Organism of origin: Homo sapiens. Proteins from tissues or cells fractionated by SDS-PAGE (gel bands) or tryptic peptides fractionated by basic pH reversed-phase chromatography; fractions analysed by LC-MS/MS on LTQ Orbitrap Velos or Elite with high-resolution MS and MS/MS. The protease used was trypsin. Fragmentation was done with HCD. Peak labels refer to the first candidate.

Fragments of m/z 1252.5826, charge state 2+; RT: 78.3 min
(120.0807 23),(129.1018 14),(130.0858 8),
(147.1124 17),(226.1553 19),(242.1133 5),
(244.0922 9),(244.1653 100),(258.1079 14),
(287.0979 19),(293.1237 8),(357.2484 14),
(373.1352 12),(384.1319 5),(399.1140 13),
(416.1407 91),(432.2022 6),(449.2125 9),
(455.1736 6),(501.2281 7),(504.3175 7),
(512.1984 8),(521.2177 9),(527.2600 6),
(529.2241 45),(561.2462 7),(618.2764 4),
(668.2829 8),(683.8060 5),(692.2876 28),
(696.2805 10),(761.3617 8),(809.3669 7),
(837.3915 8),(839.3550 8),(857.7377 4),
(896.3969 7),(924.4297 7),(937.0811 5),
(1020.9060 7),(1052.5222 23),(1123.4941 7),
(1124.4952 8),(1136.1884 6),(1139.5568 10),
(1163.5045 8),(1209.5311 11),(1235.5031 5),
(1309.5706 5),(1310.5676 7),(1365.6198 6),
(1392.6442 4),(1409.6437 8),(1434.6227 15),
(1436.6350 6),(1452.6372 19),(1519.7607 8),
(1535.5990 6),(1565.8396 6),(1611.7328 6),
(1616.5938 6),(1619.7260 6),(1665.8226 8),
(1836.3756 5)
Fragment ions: {"F immonium": 120.08, "y1-18": 129.10, "y1-17": 130.09, "y1": 147.11, "y2-18": 226.16, "internal SPG": 242.11, "y2": 244.17, "internal QE": 258.11, "b2": 287.10, "y3": 357.25, "b3-17": 399.11, "b3": 416.14, "internal FFH": 432.20, "internal C[Carbamidomethyl]FF": 455.17, "a4": 501.23, "y4": 504.32, "b4-17": 512.20, "internal FHEL": 527.26, "b4": 529.22, "internal FFHE": 561.25, "b5": 692.29, "internal PGSC[Carbamidomethyl]FF": 696.28, "b6": 839.36, "y9": 1052.52, "y10": 1139.56, "b9-17": 1235.50, "b10": 1365.62, "b11-18": 1434.62, "b11": 1452.64}
Assignment: [Carbamyl]-DQELYFFHELSPGSC[Carbamidomethyl]FFLPK
Confidence: firm
Modified residues: carbamylation on the N-terminus and carbamidomethylation on C15
Monoisotopic mass: 2503.1518 Da
Bonds covered: 11 of 19
Source protein: Threonine--tRNA ligase 1, cytoplasmic (TARS1, P26639)
Location: 329-348
Observed mass: 2503.151 Da